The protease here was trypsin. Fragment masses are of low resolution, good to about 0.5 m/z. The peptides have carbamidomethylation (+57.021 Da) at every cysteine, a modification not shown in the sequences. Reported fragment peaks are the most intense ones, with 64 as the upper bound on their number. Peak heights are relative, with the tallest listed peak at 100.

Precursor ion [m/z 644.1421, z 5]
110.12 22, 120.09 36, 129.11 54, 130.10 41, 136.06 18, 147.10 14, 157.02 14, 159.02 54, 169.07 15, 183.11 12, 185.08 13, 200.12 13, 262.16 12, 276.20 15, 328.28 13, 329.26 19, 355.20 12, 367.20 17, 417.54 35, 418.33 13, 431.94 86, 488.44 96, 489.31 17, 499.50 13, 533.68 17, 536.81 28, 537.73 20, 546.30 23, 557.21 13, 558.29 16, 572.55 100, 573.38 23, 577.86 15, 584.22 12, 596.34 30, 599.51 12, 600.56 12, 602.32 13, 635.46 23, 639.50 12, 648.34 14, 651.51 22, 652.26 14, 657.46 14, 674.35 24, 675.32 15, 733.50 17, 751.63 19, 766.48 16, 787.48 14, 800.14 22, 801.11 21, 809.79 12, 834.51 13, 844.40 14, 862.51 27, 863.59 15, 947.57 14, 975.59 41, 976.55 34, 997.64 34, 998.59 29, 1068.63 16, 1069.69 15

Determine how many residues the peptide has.
A total of 29 residues.

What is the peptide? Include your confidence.
  RTPLQHELPAWSDSPSAFKAPLLQEAQAK [0.99]

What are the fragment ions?
imm(H) 110.12
imm(F) 120.09
y1-H2O or a1 129.11
y1 147.10
imm(W) 159.02
y3-H2O 328.28
y3-NH3 329.26
b3 355.20
b7++ 431.94
b8++ 488.44
y9++ 499.50
b9++ 536.81
y5 546.30
b10++ 572.55
b5 596.34
y6 674.35
b6 733.50
y14++ 751.63
b13++ 766.48
y7 787.48
y15++ 800.14
a7 or y16-H2O++ 834.51
b7 862.51
b7 13C 863.59
a8 947.57
b8 975.59
y9 997.64
y10 1068.63

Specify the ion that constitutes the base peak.
The signal at m/z 572.55 corresponds to b10++, namely the first 10 residues (RTPLQHELPA), charge 2+.